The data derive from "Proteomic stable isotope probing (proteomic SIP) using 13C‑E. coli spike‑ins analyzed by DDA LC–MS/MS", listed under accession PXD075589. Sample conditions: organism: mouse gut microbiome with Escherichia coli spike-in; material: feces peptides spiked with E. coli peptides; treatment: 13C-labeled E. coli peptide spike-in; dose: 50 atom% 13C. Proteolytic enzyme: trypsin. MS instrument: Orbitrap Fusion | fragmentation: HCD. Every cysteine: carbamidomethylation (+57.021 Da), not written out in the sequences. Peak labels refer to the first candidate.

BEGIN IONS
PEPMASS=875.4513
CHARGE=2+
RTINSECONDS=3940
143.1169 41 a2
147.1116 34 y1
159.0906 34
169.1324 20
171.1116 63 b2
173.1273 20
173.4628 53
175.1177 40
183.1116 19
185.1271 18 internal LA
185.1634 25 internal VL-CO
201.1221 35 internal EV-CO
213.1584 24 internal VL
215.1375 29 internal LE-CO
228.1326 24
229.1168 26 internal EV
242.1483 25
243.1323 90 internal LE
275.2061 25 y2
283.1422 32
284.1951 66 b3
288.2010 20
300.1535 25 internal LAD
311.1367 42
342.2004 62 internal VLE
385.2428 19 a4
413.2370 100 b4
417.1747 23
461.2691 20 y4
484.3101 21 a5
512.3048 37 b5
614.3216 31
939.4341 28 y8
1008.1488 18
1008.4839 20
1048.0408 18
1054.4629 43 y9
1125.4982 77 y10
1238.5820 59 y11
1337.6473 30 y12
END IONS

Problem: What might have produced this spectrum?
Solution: AVLEVLADTFDDADKK
Assignment confidence: 99%

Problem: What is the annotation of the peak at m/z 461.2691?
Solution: The ion at m/z 461.2691 is y4, corresponding to the last 4 residues (ADKK), charge 1+.

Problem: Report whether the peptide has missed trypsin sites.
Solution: 1 altogether: after K15.

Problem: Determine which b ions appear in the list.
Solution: b2, b3, b4 and b5.

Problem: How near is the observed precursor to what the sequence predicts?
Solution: Error in ppm: +2.7 (calculated m/z 875.4489).